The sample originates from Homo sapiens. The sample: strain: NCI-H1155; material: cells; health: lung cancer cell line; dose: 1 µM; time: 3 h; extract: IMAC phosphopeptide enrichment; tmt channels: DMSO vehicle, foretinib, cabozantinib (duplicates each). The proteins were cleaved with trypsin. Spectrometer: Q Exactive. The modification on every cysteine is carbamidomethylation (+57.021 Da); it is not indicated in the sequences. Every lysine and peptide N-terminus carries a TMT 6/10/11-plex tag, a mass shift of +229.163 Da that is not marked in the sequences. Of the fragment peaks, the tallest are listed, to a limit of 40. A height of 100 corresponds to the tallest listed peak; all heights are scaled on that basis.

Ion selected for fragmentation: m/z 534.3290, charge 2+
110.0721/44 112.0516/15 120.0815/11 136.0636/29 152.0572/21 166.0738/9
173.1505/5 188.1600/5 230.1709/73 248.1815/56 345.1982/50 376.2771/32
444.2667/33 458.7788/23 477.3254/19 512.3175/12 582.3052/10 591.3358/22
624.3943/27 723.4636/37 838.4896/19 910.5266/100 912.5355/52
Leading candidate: DGLPALPR [60%]
Interpreted peaks: 230.17 = whole tag, 345.20 = b1+, 723.46 = y7+